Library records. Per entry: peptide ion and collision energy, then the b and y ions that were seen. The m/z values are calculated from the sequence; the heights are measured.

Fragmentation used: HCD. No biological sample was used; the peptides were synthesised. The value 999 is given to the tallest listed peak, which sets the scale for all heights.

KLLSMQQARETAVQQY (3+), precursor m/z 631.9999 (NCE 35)
104.051 ... 19 (Imm-M)
182.081 ... 999 (y1)
242.186 ... 122 (b2)
310.140 ... 155 (y2)
351.204 ... 12 (b6^2)
355.270 ... 128 (b3)
415.234 ... 11 (b7^2)
438.198 ... 22 (y3)
442.302 ... 40 (b4)
528.803 ... 39 (b9^2)
533.270 ... 13 (y9^2)
573.343 ... 40 (b5)
593.324 ... 87 (b10^2)
643.848 ... 333 (b11^2)
679.366 ... 986 (b12^2)
701.401 ... 33 (b6)
728.901 ... 465 (b13^2)
792.930 ... 209 (b14^2)
829.460 ... 20 (b7)
856.959 ... 41 (b15^2)
1065.532 ... 29 (y9)
1286.688 ... 13 (b11)
1357.726 ... 34 (b12)
1456.794 ... 23 (b13)

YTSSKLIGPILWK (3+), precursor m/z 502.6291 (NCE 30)
147.113 ... 245 (y1)
265.118 ... 344 (b2)
328.710 ... 232 (y5^2)
333.192 ... 395 (y2)
357.221 ... 35 (y6^2)
446.276 ... 267 (y3)
474.263 ... 36 (b9^2)
534.352 ... 137 (y9^2)
559.360 ... 144 (y4)
577.868 ... 106 (y10^2)
621.384 ... 472 (y11^2)
656.413 ... 246 (y5)
671.908 ... 540 (y12^2)
680.361 ... 115 (b6)
713.434 ... 999 (y6)
826.519 ... 631 (y7)
939.603 ... 392 (y8)

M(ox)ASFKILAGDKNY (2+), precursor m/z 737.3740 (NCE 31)
182.081 ... 156 (y1)
219.080 ... 999 (b2)
296.124 ... 352 (y2)
306.112 ... 306 (b3)
424.219 ... 263 (y3)
453.180 ... 96 (b4)
511.287 ... 20 (y9^2)
525.768 ... 23 (b10^2)
539.246 ... 49 (y4)
581.275 ... 167 (b5)
584.822 ... 11 (y10^2)
589.816 ... 96 (b11^2)
596.267 ... 224 (y5)
628.338 ... 83 (y11^2)
646.837 ... 426 (b12^2)
663.856 ... 28 (y12^2)
667.305 ... 274 (y6)
694.359 ... 338 (b6)
780.389 ... 234 (y7)
807.443 ... 203 (b7)
878.480 ... 142 (b8)
893.473 ... 161 (y8)
935.502 ... 43 (b9)
1021.568 ... 113 (y9)
1050.529 ... 192 (b10)
1168.636 ... 67 (y10)
1178.624 ... 75 (b11)
1255.668 ... 103 (y11)
1326.705 ... 27 (y12)